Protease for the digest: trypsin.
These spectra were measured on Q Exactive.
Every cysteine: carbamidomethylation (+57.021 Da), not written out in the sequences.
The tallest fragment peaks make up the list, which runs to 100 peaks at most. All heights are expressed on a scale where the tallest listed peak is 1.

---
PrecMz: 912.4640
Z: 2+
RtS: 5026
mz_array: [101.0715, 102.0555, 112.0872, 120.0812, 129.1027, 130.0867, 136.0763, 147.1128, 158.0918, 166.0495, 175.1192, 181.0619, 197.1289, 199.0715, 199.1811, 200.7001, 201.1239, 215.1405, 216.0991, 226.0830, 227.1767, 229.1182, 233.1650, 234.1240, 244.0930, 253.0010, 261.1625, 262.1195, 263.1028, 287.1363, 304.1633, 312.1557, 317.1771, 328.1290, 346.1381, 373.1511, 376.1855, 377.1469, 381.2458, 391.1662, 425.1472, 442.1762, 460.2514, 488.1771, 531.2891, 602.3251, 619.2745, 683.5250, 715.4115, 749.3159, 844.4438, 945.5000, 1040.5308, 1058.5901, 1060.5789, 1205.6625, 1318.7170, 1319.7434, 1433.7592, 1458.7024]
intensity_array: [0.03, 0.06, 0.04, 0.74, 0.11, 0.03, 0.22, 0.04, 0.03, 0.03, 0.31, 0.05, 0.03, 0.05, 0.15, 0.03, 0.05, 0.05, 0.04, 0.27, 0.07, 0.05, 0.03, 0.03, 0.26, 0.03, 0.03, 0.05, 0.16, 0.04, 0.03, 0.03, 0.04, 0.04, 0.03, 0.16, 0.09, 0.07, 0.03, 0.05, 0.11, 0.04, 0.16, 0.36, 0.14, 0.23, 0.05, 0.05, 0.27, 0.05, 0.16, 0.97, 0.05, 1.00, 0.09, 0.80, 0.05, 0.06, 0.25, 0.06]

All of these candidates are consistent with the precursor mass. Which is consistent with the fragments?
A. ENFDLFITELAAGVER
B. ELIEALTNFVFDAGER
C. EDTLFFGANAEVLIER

It is A, ENFDLFITELAAGVER.

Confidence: near certain, 99%
Annotation: 102.0555 a1, 112.0872 imm R-NH3, 120.0812 imm F, 158.0918 y1-NH3, 175.1192 y1, 197.1289 internal IT-H2O, 201.1239 internal DL-CO, 215.1405 internal IT, 216.0991 a2, 226.0830 b2-H2O, 229.1182 internal DL, 233.1650 internal LF-CO, 234.1240 internal NF-CO, 244.0930 b2, 261.1625 internal LF, 262.1195 internal NF, 263.1028 internal FD, 287.1363 y2-NH3, 304.1633 y2, 373.1511 b3-H2O, 376.1855 internal FDL, 377.1469 internal NFD, 391.1662 b3, 460.2514 y4, 488.1771 b4-H2O, 531.2891 y5, 602.3251 y6, 619.2745 b5, 715.4115 y7, 749.3159 b6-NH3, 844.4438 y8, 945.5000 y9, 1058.5901 y10, 1205.6625 y11, 1318.7170 y12, 1433.7592 y13